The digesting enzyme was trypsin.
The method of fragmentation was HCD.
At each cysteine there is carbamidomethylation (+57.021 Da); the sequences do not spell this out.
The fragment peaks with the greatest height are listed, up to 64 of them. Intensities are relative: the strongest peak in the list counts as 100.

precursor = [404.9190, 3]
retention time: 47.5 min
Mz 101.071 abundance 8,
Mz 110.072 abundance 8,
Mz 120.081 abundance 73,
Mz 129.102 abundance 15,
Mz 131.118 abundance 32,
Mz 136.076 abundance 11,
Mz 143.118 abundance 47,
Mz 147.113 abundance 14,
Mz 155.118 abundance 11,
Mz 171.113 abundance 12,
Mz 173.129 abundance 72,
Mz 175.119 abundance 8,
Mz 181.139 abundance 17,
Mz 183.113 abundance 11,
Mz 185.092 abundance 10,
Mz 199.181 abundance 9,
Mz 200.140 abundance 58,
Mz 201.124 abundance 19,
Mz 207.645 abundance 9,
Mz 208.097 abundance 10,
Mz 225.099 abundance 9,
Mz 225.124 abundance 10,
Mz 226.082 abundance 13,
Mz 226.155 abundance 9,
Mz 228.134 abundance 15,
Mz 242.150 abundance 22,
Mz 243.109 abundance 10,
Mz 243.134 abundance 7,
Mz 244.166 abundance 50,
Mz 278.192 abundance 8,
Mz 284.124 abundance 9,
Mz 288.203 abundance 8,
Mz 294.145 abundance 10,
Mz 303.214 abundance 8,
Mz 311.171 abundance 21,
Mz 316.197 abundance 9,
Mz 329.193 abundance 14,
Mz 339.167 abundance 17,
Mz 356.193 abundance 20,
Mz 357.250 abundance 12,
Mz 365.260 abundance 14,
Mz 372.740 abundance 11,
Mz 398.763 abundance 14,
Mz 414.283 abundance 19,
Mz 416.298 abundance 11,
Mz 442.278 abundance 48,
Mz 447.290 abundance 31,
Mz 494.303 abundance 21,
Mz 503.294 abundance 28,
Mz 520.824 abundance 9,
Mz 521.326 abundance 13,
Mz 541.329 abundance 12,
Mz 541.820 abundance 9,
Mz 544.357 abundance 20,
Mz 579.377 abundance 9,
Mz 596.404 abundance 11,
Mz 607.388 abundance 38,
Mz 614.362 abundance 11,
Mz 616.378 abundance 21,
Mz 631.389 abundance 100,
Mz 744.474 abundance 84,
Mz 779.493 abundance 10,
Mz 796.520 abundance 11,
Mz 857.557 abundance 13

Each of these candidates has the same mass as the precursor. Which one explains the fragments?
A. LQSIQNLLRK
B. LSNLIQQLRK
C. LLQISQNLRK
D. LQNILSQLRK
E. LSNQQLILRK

(D)

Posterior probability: 99%
Peak assignments:
  147.113 y1
  303.214 y2
  416.298 y3
  544.357 y4
  631.389 y5
  316.197 y5++
  744.474 y6
  372.740 y6++
  857.557 y7
  242.150 b2
  356.193 b3
  129.102 y1-H2O
  200.140 y3-NH3++
  614.362 y5-NH3
  541.329 y9-H2O++
  541.820 y9-NH3++
  225.124 b2-NH3
  339.167 b3-NH3
  101.071 Q immonium